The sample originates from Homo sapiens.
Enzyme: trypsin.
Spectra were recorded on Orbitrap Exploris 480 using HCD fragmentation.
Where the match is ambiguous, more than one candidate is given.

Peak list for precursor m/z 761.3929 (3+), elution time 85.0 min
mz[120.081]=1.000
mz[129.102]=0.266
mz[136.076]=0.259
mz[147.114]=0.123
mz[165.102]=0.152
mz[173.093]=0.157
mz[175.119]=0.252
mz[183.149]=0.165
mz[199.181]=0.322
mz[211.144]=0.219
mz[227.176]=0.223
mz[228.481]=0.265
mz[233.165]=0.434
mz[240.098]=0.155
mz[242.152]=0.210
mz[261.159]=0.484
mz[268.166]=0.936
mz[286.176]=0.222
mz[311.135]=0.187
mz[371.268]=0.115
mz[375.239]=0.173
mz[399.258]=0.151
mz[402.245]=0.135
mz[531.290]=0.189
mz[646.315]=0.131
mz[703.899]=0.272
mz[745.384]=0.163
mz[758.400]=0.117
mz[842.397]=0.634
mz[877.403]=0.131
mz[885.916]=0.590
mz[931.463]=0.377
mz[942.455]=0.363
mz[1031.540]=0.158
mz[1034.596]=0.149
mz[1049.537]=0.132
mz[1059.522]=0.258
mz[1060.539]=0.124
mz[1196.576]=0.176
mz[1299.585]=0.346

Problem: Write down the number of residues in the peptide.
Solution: 20 amino acid residues.

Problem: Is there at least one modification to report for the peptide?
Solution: No, none to report.

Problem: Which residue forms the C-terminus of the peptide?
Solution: Residue: arginine (R).

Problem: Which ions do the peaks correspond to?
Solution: 175.119 [y1 +R] | 402.245 [y3 +IN] | 531.290 [y4 +E] | 646.315 [y5 +D] | 745.384 [y6 +V] | 931.463 [y7 +W] | 1059.522 [y8 +Q] | 1196.576 [y9 +H] | 1299.585 [y10 +C] | 842.397 [y14 2+] | 885.916 [y15 2+ +S] | 942.455 [y16 2+ +I] | 173.093 [b2 +AT] | 286.176 [b3 +L] | 399.258 [b4 +I] | 877.403 [y15-NH3 2+] | 268.166 [b3-H2O] | 371.268 [a4] | 199.181 [LI-CO internal] | 227.176 [LI internal]

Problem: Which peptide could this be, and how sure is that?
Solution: {"ATLIISPSSICHQWVDEINR": 0.99}

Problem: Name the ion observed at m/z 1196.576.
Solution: The ion y9 accounts for m/z 1196.576: the last 9 residues (HQWVDEINR), charge 1+.

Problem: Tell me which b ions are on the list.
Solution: b2, b3 and b4.

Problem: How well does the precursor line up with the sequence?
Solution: Calculation gives m/z 761.3914, hence an error of +1.9 ppm.